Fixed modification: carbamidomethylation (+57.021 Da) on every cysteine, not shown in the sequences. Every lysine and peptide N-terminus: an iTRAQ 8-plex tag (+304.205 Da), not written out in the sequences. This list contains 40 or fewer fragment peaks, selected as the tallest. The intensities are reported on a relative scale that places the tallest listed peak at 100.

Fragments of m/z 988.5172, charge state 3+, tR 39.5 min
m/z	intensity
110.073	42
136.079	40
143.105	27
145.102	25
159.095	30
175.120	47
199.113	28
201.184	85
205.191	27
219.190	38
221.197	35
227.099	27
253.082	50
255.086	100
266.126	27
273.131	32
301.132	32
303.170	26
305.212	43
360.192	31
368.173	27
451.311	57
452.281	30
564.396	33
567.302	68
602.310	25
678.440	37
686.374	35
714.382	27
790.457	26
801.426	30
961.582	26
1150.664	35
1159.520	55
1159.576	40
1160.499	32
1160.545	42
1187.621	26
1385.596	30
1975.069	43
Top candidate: FDFSWGDPEYHQETLENLK
Probability correct: 90%
Competing matches: none in contention
Formula: C122[13C]14H195N31[15N]2O41
Calculated monoisotopic mass: 2962.4599 Da
Precursor mass error: +23.6 ppm
Explained intensity: 36%
Neutral mass: 2962.530 Da
Order not shown by the fragments: S4-D7, P8-E9, Y10-Q12, E13-E16
Peak labels: Imm-H at 110.07; Imm-W at 159.10; intact tag at 305.21; y1 at 451.31; b1 at 452.28; y2 at 564.40; b2 at 567.30; y3 at 678.44; a3 at 686.37; b3 at 714.38; y4-NH3 at 790.46; y7 at 1150.66; b7 at 1159.52; b9 at 1385.60

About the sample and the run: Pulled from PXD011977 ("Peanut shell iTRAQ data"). Material from Arachis hypogaea was analysed. The sample: run type: fraction series; material: shell; extract: high-pH reversed-phase peptide fraction; itraq channels: mixed treatment conditions. The proteins had been digested by trypsin. Recorded on TripleTOF 5600.